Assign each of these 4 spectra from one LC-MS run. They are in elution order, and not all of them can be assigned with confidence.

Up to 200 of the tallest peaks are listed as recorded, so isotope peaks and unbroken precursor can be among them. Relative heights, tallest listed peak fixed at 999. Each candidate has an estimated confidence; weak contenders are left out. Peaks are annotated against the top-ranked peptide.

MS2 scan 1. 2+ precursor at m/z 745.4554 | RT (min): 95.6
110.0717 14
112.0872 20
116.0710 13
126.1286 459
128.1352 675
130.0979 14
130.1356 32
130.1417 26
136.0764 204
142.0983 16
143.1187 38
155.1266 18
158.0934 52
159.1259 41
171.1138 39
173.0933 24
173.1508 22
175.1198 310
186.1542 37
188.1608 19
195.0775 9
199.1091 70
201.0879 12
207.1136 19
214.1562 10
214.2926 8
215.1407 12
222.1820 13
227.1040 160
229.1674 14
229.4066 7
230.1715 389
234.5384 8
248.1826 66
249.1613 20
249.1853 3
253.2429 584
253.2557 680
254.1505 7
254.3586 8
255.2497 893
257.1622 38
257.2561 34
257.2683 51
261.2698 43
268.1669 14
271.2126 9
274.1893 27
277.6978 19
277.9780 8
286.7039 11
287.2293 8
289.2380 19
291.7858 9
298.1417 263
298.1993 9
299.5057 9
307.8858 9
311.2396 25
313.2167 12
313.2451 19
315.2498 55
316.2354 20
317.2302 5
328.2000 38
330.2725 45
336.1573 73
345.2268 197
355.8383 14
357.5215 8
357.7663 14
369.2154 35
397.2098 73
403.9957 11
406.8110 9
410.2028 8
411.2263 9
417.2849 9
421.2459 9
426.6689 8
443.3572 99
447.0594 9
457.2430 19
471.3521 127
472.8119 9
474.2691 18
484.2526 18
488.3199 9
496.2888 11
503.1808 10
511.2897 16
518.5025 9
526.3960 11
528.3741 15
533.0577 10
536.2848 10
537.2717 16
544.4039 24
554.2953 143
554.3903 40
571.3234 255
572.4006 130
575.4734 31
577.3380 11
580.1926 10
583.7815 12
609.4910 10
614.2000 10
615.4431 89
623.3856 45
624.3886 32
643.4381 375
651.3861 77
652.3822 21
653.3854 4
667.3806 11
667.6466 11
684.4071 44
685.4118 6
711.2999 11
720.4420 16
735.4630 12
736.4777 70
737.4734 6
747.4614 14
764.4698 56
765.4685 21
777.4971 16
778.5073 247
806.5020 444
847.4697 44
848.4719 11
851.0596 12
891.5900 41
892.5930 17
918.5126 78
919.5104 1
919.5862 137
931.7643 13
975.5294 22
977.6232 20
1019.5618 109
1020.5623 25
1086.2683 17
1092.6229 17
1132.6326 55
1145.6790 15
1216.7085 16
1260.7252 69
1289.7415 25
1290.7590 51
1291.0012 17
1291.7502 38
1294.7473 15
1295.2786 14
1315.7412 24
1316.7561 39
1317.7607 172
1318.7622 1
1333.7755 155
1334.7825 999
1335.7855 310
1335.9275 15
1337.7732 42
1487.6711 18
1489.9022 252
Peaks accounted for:
mz,ion
175.12,y1+ +R
274.19,y2+ +V
345.23,y3+ +A
474.27,y4+ +E
571.32,y5+ +P
684.41,y6+ +I
847.47,y7+ +Y
918.51,y8+ +A
1019.56,y9+ +T
1132.63,y10+ +I
471.35,b2+ +K[TMT6plex]I
572.40,b3+ +T
643.44,b4+ +A
806.50,b5+ +Y
919.59,b6+ +I
1145.68,b8+ +PE
158.09,y1-NH3+
257.16,y2-NH3+
328.20,y3-NH3+
457.24,y4-NH3+
554.30,y5-NH3+
667.38,y6-NH3+
554.39,b3-H2O+
330.27,a1+
443.36,a2+
544.40,a3+
615.44,a4+
778.51,a5+
891.59,a6+
1489.90,parent+
298.14,internal PEA
336.16,internal TAY
397.21,internal PEAV
411.23,internal IPEA
112.09,immonium R-NH3
136.08,immonium Y
230.17,cleaved tag
126.13,reporter ion
128.14,reporter ion
130.14,reporter ion
130.14,reporter ion
685.41,y6+ 13C
848.47,y7+ 13C
892.59,a6+ 13C
919.51,y8+ 13C
1020.56,y9+ 13C
Peptide call: K[TMT6plex]ITAYIPEAVR (confidence 98%)
Formula: C66[13C]4H117N16[15N]O18
Theoretical neutral mass: 1488.8867 Da
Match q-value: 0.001
Species: Mytilus galloprovincialis
Precursor neutral mass: 1488.896 Da

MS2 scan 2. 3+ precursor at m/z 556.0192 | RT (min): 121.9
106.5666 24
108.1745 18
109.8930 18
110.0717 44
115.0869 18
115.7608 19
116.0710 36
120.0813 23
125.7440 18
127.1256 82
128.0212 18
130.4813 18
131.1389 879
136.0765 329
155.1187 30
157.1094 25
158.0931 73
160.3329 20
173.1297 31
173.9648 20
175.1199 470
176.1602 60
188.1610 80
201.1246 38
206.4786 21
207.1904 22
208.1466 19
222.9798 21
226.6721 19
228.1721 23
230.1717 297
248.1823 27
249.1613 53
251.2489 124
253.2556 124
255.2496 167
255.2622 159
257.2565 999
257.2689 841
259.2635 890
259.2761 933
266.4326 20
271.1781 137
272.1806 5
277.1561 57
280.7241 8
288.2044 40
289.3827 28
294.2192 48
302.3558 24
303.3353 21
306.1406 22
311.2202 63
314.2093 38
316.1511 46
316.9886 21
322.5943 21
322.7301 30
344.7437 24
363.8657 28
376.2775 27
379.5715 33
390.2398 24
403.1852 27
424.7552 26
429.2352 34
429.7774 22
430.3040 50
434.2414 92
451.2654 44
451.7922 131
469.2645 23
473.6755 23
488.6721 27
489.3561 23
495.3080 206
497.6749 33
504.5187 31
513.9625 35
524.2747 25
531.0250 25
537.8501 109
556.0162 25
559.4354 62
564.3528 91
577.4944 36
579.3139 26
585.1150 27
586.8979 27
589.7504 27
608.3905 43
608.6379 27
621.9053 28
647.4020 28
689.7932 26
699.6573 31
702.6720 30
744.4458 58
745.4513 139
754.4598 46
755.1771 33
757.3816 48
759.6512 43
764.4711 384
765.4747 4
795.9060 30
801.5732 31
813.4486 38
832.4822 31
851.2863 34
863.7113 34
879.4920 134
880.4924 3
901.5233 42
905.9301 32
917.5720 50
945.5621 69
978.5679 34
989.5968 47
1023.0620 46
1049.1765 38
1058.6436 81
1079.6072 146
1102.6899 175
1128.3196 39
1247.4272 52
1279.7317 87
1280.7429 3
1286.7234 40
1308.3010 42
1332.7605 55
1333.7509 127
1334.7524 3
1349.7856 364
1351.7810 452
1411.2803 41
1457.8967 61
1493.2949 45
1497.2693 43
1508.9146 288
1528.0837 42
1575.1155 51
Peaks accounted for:
mz,ion
175.12,y1+ +R
288.20,y2+ +L
451.27,y3+ +Y
564.35,y4+ +L
764.47,y6+ +SL
879.49,y7+ +D
978.57,y8+ +V
1079.61,y9+ +T
294.22,b1++ +[TMT6plex]-K[TMT6plex]
344.74,b2++ +T
451.79,b4++ +VD
989.60,b5+ +S
495.31,b5++
1102.69,b6+ +L
608.39,b7++ +L
157.11,y1-H2O+
158.09,y1-NH3+
271.18,y2-NH3+
434.24,y3-NH3+
559.44,a1+
556.02,parent+++
314.21,internal SLL
316.15,internal TVD
390.24,internal LLY
403.19,internal TVDS
429.24,internal DSLL
136.08,immonium Y
230.17,cleaved tag
127.13,reporter ion
131.14,reporter ion
272.18,y2-NH3+ 13C
765.47,y6+ 13C
880.49,y7+ 13C
Peptide call: [TMT6plex]-K[TMT6plex]TVDSLLYLR (confidence 75%)
Precursor neutral mass: 1665.036 Da

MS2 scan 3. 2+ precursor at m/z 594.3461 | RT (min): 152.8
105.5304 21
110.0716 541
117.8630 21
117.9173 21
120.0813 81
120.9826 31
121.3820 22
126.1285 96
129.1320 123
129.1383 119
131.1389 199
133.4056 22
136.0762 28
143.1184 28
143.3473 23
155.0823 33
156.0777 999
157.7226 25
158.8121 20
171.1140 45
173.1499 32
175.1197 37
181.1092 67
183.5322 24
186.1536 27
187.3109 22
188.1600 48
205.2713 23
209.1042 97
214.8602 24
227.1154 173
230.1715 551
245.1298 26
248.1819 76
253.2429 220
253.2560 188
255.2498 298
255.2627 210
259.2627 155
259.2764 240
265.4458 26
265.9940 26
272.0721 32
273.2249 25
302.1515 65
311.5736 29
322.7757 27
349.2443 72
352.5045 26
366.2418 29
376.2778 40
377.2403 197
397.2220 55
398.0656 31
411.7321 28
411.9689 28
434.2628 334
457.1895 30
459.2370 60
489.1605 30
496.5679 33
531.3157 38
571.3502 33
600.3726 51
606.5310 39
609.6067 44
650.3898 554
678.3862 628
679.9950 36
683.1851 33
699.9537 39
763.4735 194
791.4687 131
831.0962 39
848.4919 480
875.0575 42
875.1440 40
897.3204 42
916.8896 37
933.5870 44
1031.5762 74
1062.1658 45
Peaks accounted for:
mz,ion
156.08,y1+ +H
227.12,y2+ +A
397.22,y4+ +GL
377.24,b1+ +[TMT6plex]-F
434.26,b2+ +G
531.32,b3+ +P
678.39,b4+ +F
791.47,b5+ +I
848.49,b6+ +G
209.10,y2-H2O+
349.24,a1+
650.39,a4+
763.47,a5+
143.12,internal IG-CO
155.08,internal GP
171.11,internal IG
245.13,internal PF
302.15,internal GPF
110.07,immonium H
120.08,immonium F
230.17,cleaved tag
126.13,reporter ion
129.13,reporter ion
129.14,reporter ion
131.14,reporter ion
Peptide call: [TMT6plex]-FGPFIGLAH (confidence 99%)
Formula: C56[13C]4H87N12[15N]O12
Theoretical neutral mass: 1186.6702 Da
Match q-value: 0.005
Species: Mytilus galloprovincialis
Precursor neutral mass: 1186.678 Da
Specificity: one end was not made by the enzyme

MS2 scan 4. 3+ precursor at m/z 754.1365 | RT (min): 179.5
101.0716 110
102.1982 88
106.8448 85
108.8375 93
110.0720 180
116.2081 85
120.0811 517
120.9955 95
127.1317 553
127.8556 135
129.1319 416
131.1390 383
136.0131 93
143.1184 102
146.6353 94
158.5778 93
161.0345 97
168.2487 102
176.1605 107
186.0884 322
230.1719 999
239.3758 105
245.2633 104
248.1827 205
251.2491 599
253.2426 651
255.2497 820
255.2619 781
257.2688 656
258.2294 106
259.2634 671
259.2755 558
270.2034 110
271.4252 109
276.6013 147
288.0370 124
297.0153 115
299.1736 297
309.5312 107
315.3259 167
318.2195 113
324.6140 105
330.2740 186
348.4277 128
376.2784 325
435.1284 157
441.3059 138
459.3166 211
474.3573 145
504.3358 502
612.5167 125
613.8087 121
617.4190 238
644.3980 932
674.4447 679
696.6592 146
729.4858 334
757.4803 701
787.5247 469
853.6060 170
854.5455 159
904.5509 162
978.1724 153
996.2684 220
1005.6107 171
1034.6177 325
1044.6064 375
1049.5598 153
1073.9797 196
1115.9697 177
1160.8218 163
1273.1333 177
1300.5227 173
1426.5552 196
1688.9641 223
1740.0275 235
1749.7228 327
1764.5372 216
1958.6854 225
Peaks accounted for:
mz,ion
376.28,y1+ +K[TMT6plex]
504.34,y2+ +Q
617.42,y3+ +L
674.44,y4+ +G
787.52,y5+ +L
459.32,b2+ +K[TMT6plex]T
644.40,b4+ +QG
757.48,b5+ +I
904.55,b6+ +F
441.31,b2-H2O+
1044.61,b8-H2O+
1740.03,b15-NH3+
330.27,a1+
729.49,a5+
299.17,internal QGI
101.07,immonium Q
120.08,immonium F
230.17,cleaved tag
127.13,reporter ion
129.13,reporter ion
131.14,reporter ion
Peptide call: K[TMT6plex]TQGIFGTIGQLLGLQK[TMT6plex] (confidence 99%)
Formula: C98[13C]8H180N24[15N]2O27
Theoretical neutral mass: 2259.3720 Da
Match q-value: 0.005
Species: Mytilus galloprovincialis
Precursor neutral mass: 2259.388 Da

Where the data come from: Species sampled: Mytilus galloprovincialis. Conditions of this sample: material: oocytes; multiplexed conditions: seawater control, DMSO 1.5 M, ethylene glycol 1.5 M, each cryoprotectant with flash freezing or monitored slow freezing; fraction: 8. Proteolytic enzyme: trypsin. The mass spectrometer used for acquisition was LTQ Orbitrap Elite.